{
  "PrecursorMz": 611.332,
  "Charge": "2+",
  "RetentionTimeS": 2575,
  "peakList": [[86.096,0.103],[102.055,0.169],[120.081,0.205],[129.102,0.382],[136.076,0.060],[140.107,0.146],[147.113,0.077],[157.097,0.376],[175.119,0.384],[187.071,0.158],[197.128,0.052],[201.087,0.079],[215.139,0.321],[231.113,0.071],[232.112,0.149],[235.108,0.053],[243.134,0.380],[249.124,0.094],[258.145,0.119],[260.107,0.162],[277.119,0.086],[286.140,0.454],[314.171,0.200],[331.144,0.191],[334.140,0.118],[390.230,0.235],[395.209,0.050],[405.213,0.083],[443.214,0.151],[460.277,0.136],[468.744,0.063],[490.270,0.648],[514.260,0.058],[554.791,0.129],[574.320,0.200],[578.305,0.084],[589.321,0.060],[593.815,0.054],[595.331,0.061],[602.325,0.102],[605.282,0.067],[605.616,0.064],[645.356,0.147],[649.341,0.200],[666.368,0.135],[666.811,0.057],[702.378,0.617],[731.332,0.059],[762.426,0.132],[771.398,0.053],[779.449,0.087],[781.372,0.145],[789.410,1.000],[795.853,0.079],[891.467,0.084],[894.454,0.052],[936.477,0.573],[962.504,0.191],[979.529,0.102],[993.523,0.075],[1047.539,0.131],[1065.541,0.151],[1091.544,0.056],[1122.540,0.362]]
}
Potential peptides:
1. LEAEIATYRR	almost certain
Formula: C53H88N16O17; Calculated mass: 1220.6513 Da; Share of listed intensity explained: 37%; Source protein: Keratin, type I cytoskeletal 18 (KRT18, P05783); Order not shown by the fragments: T7-R9
Peak identities: 175.12 [y1]; 595.33 [y4]; 666.37 [y5]; 779.45 [y6]; 390.23 [y6(2+)]; 979.53 [y8]; 490.27 [y8(2+)]; 554.79 [y9(2+)]; 243.13 [b2]; 314.17 [b3]; 443.21 [b4]; 1047.54 [b9]; 578.31 [y4-NH3]; 649.34 [y5-NH3]; 762.43 [y6-NH3]; 891.47 [y7-NH3]; 962.50 [y8-NH3]; 1091.54 [y9-NH3]; 215.14 [a2]; 602.33 [p-H2O(2+)]; 86.10 [immonium L/I]; 102.06 [immonium E]; 136.08 [immonium Y]

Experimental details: The study's record names Escherichia coli and Homo sapiens. The digest was prepared with trypsin. The peptide ions were fragmented by HCD; the mass spectrometer was Orbitrap Eclipse.